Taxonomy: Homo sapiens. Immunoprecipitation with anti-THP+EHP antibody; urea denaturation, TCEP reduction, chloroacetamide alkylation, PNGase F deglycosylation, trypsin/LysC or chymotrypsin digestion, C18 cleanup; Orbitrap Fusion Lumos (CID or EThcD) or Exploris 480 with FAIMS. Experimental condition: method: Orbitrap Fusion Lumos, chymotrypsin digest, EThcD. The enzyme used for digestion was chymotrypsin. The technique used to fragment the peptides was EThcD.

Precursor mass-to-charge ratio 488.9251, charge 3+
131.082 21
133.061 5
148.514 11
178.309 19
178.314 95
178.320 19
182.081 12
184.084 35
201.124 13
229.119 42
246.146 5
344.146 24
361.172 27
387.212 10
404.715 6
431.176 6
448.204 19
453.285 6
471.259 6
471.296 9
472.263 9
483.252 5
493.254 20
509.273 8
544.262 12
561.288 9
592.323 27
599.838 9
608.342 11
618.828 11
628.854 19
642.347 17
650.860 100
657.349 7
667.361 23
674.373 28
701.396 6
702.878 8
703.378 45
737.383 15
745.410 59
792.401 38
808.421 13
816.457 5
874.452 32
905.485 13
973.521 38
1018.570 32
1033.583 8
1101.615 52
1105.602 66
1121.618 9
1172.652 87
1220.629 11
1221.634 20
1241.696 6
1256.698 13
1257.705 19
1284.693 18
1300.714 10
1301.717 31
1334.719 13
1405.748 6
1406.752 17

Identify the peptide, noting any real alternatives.
#1 DLDSIIAEVKAQY: 99%

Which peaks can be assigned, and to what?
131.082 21 ?
133.061 5 c1
148.514 11 ?
178.309 19 ?
178.314 95 ?
178.320 19 ?
182.081 12 y1
184.084 35 ?
201.124 13 a2
229.119 42 b2
246.146 5 c2
344.146 24 b3
361.172 27 c3
387.212 10 ?
404.715 6 y7++
431.176 6 b4
448.204 19 c4
453.285 6 ?
471.259 6 ?
471.296 9 ?
472.263 9 ?
483.252 5 precursor-NH3+++
493.254 20 z4
509.273 8 y4
544.262 12 b5
561.288 9 c5
592.323 27 z5
599.838 9 ?
608.342 11 y5
618.828 11 y11++
628.854 19 ?
642.347 17 b12++
650.860 100 c12++
657.349 7 b6
667.361 23 z12++
674.373 28 c6
701.396 6 ?
702.878 8 ?
703.378 45 ?
737.383 15 y6
745.410 59 c7
792.401 38 z7
808.421 13 y7
816.457 5 ?
874.452 32 c8
905.485 13 z8
973.521 38 c9
1018.570 32 z9
1033.583 8 ?
1101.615 52 c10
1105.602 66 z10
1121.618 9 y10
1172.652 87 c11
1220.629 11 z11
1221.634 20 z11+H
1241.696 6 ?
1256.698 13 ?
1257.705 19 ?
1284.693 18 ?
1300.714 10 c12
1301.717 31 ?
1334.719 13 z12+H
1405.748 6 ?
1406.752 17 ?

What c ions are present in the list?
c1, c2, c3, c4, c5, c6, c7, c8, c9, c10, c11 and c12.

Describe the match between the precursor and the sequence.
From the calculated m/z, 488.9242, an error of +1.8 ppm follows.